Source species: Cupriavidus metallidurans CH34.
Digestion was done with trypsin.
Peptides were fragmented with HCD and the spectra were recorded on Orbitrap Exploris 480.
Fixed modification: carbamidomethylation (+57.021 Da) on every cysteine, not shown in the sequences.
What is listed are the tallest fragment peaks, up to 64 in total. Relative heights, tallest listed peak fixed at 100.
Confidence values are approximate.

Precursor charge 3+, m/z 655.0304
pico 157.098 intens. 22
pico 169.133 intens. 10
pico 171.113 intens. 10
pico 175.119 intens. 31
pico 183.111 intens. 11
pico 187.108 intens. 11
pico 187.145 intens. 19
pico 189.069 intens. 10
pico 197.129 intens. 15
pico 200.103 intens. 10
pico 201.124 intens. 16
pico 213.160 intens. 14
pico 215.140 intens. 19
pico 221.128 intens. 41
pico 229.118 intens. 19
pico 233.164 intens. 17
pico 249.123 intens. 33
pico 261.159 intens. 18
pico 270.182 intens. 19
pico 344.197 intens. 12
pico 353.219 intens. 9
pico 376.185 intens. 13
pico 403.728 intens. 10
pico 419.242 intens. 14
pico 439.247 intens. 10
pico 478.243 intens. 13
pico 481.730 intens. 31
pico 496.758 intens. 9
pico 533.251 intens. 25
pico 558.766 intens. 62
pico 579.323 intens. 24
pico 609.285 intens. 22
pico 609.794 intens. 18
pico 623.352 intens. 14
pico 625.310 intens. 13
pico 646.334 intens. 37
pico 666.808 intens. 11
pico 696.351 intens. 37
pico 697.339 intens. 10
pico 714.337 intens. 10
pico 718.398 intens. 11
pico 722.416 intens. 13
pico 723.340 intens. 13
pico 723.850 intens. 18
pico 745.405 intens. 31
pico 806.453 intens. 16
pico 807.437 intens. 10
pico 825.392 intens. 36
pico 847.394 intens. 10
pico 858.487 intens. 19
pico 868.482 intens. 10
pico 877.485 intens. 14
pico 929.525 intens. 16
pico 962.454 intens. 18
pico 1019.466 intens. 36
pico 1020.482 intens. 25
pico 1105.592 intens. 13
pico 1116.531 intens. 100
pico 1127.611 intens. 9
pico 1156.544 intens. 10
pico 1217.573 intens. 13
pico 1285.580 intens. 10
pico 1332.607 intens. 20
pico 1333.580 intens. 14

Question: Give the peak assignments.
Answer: {"y1": 175.119, "y4": 533.251, "y5": 646.334, "y6": 745.405, "y7": 858.487, "y8": 929.525, "b2": 229.118, "b5": 579.323, "b7": 807.437, "b10": 1105.592, "a2": 201.124}

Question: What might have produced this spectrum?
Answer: LDPRPLDVQALVLCPTR
Reliability: almost certain
Probably mixed in: GVITFLDTPGHEAFTAMR (3+), giving b2 157.098, b3 270.182, y4 478.243, y5 625.310, y6 696.351, y7 825.392, y8 962.454, y10 1116.531, y11 1217.573, y12 1332.607